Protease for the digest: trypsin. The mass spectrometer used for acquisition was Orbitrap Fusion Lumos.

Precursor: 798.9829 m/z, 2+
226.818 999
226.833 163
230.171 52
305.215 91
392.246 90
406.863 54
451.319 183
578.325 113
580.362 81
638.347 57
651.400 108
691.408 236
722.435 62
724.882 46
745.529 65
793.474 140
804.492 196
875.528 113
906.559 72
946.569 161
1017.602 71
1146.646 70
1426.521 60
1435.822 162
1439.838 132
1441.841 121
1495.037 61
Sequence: [TMTpro]-SWLLAAAEK[TMTpro] [high]
Monoisotopic mass: 1595.9532 Da | Error: -1.2 ppm | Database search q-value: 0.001 | Taxon: Bdellovibrio bacteriovorus | Termini: one end was not made by the enzyme | Order not shown by the fragments: none
Annotation:
| m/z | ion |
|---|---|
| 305.215 | tag ion |
| 392.246 | b1 |
| 451.319 | y1 |
| 578.325 | b2 |
| 580.362 | y2 |
| 651.400 | y3 |
| 691.408 | b3 |
| 722.435 | y4 |
| 793.474 | y5 |
| 804.492 | b4 |
| 875.528 | b5 |
| 906.559 | y6 |
| 946.569 | b6 |
| 1017.602 | b7 |
| 1146.646 | b8 |